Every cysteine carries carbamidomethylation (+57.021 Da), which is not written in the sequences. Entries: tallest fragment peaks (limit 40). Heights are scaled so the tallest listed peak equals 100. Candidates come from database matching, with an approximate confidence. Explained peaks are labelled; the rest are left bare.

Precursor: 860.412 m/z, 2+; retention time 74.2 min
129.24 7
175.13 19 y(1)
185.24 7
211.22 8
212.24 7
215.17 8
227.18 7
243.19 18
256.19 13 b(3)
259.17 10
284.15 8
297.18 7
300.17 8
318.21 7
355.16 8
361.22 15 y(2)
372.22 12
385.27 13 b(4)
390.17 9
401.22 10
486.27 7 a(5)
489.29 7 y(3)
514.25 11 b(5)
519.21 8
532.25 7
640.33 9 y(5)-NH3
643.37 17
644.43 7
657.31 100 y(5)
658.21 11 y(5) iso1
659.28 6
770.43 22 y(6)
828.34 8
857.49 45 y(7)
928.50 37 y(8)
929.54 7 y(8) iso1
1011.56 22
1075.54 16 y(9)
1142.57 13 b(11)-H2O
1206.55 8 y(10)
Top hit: AAIEEMM[Oxidation]ASLPAQWR
Conf.: likely
Alternatives: AAIEEM[Oxidation]MASLPAQWR (unlikely)
Same sequence; the site is what is uncertain.

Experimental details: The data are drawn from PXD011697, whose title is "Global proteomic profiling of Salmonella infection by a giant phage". Cells pelleted, boiled in SDS buffer, separated on 12% SDS-PAGE, each lane cut into six slices, reduced (TCEP), alkylated (iodoacetamide), trypsin digested in gel; HPLC-ESI-MS/MS on Orbitrap Fusion Lumos. Recorded for this sample: organism: Salmonella enterica serovar Typhimurium; material: cells; medium: M9CA medium with glucose. Proteins were cut into peptides with trypsin. Instrument: Orbitrap Fusion Lumos. Fragment masses are of low resolution, good to about 0.5 m/z.